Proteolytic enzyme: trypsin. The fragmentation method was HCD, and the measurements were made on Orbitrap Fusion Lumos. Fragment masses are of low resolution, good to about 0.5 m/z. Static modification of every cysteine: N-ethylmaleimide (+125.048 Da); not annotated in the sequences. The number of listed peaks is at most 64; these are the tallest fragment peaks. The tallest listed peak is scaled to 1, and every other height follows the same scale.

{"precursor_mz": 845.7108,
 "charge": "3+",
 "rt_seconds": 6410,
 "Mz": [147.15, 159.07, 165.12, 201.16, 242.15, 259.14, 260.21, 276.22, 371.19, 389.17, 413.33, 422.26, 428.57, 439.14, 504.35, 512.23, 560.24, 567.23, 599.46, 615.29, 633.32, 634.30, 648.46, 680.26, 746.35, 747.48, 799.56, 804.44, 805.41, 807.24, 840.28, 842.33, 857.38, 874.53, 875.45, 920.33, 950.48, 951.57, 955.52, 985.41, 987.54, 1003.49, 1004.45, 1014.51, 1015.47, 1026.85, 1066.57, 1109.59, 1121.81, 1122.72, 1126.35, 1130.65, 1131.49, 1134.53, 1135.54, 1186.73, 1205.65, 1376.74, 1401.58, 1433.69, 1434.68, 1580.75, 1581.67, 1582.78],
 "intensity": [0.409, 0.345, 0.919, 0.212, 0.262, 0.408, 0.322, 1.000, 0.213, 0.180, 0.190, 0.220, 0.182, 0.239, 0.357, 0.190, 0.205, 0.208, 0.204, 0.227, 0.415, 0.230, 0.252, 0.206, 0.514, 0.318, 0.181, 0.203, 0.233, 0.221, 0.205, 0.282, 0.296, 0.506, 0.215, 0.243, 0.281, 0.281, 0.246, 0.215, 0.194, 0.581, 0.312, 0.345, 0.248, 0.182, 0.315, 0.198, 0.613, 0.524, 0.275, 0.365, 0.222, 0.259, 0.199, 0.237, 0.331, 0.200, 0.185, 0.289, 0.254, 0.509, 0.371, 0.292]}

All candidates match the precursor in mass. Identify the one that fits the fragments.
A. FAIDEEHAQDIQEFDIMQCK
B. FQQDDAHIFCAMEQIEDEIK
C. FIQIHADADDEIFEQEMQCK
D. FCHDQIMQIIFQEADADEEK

B
In terms of matched b and y ions, the counts are 6 for A, 20 for B, 6 for C and 5 for D.

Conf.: 99%
Peaks accounted for:
147.15 y1
260.21 y2
389.17 y3
504.35 y4
633.32 y5
746.35 y6
874.53 y7
1003.49 y8
1134.53 y9
1205.65 y10
1433.69 y11
1580.75 y12
951.57 y15++
1066.57 y17++
1130.65 y18++
276.22 b2
842.33 b7
955.52 b8
1401.58 b11
242.15 y2-H2O
371.19 y3-H2O
615.29 y5-H2O
857.38 y7-NH3
259.14 b2-NH3
747.48 y6 13C
875.45 y7 13C
1004.45 y8 13C
1135.54 y9 13C
1434.68 y11 13C
1581.67 y12 13C